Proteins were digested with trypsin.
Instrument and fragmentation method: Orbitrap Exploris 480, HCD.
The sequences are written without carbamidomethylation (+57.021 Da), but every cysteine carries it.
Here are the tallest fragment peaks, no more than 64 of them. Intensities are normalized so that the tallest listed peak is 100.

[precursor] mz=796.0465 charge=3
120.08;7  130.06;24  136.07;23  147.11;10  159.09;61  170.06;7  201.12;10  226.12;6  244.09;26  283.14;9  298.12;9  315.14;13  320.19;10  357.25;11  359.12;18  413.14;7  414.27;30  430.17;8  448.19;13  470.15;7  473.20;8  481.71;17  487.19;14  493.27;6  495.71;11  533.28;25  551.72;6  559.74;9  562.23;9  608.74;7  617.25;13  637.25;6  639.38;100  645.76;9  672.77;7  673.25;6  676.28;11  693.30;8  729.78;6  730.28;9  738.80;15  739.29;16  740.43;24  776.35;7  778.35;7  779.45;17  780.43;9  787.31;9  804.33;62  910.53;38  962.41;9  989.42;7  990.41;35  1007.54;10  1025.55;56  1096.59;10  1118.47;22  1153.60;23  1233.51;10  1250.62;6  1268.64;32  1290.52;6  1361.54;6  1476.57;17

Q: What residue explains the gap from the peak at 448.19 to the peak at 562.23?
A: Peak-to-peak difference 114.04; matches asparagine (N), residue mass 114.04.

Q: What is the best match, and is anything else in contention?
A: YFHNGGQWQDGADIGTPQGPIK (99%)

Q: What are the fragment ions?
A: 639.38 -> y6; 804.33 -> b7; 159.09 -> imm W; 1025.55 -> y10; 910.53 -> y9; 990.41 -> b8; 1268.64 -> y13; 414.27 -> y4; 244.09 -> internal-QD; 740.43 -> y7; 136.07 -> imm Y; 1153.60 -> y12; 1118.47 -> b9; 359.12 -> internal-DGAD; 1476.57 -> b13; 739.29 -> b13^2+i; 738.80 -> b13^2; 487.19 -> internal-WQDG; 617.25 -> b10^2; 448.19 -> b3; 315.14 -> internal-QW; 357.25 -> y3; 495.71 -> b8^2; 676.28 -> b6; 1007.54 -> y10-H2O; 320.19 -> y6^2; 1096.59 -> y11; 147.11 -> y1; 1233.51 -> b10; 787.31 -> b7-NH3; 645.76 -> b11^2; 283.14 -> a2; 730.28 -> b13-NH3^2; 559.74 -> b9^2; 962.41 -> a8; 562.23 -> b4; 120.08 -> imm F; 672.77 -> b12-NH3^2; 608.74 -> b10-NH3^2; 226.12 -> internal-PQ; 493.27 -> internal-PQGPI; 1361.54 -> b12; 637.25 -> b11-NH3^2; 729.78 -> b13-H2O^2; 1250.62 -> y13-H2O; 1290.52 -> b11

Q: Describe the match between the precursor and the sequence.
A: +1.6 ppm, based on a calculated m/z of 796.0452.